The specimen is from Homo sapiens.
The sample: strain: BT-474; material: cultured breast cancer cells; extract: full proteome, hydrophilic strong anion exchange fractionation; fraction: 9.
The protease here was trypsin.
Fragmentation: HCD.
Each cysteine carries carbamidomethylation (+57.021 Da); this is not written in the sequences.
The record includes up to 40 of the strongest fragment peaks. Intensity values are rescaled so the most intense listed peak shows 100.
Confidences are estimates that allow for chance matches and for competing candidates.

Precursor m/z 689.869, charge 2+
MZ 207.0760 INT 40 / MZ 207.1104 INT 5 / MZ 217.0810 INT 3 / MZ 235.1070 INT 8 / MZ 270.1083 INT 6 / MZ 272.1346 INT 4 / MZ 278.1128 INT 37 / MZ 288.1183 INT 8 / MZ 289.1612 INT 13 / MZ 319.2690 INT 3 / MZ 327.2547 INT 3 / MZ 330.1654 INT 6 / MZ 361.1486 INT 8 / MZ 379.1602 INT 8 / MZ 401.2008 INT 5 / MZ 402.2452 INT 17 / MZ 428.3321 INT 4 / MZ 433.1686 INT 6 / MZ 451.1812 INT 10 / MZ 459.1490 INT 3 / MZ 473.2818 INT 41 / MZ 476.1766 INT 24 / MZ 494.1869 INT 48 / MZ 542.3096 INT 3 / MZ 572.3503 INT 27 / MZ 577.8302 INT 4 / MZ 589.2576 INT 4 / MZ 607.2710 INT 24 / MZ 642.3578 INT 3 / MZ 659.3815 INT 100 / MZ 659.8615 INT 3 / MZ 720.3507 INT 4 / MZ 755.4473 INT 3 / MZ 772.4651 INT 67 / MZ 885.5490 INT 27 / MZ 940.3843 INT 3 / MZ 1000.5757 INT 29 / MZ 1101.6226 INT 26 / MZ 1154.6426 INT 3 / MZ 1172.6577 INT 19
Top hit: (carb)-YATDLLSVALNR
Assignment confidence: 99%
Could also be: none found
PTMs: carbamylation on the N-terminus; Formula: C60H99N17O20; Theoretical neutral mass: 1377.7252 Da; Protein match: 3-keto-steroid reductase/17-beta-hydroxysteroid dehydrogenase 7 (HSD17B7, P56937); Residues: 198-209; Taxon: Homo sapiens; Stretches of unproven order: N11-R12
Ion assignments: y6 = 659.3815 | y7 = 772.4651 | b4 = 494.1869 | y4 = 473.2818 | b1 = 207.0760 | b2 = 278.1128 | y9 = 1000.5757 | y5 = 572.3503 | y8 = 885.5490 | y10 = 1101.6226 | b5 = 607.2710 | b4-H2O = 476.1766 | y11 = 1172.6577 | y3 = 402.2452 | y2 = 289.1612 | b3-H2O = 361.1486 | b3 = 379.1602 | internal-ATD = 288.1183 | internal-TDL = 330.1654 | internal-ATD-H2O = 270.1083 | internal-ATDL = 401.2008 | y11-H2O^2 = 577.8302 | b6 = 720.3507 | b5-H2O = 589.2576 | y2-NH3 = 272.1346 | y6-NH3 = 642.3578 | y11-H2O = 1154.6426 | y10-H2O^2 = 542.3096 | internal-TD = 217.0810